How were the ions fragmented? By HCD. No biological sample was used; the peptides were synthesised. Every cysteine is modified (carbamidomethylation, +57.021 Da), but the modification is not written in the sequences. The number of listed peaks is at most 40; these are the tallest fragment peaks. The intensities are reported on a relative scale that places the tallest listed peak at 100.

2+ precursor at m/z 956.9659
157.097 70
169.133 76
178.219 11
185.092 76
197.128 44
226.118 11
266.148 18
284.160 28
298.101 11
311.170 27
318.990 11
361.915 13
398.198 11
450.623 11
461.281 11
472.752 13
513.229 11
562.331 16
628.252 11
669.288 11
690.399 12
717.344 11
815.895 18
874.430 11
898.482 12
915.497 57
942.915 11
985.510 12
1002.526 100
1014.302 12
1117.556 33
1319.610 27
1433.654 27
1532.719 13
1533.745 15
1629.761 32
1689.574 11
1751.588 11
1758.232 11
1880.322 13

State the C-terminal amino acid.
Lysine, symbol K.

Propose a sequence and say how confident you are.
SPVPVNSDDSPQQTSRAK
Estimated probability: 99%

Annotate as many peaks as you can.
461.281 (y_4), 562.331 (y_5), 915.497 (y_8), 1002.526 (y_9), 1117.556 (y_10), 1319.610 (y_12), 1433.654 (y_13), 1532.719 (y_14), 1629.761 (y_15), 185.092 (b_2), 284.160 (b_3), 898.482 (y_8-NH3), 985.510 (y_9-NH3), 266.148 (b_3-H2O), 157.097 (a_2), 169.133 (internal-PV-CO), 197.128 (internal-PV), 226.118 (internal-PQ), 311.170 (internal-PVN), 513.229 (internal-PVNSD), 628.252 (internal-PVNSDD)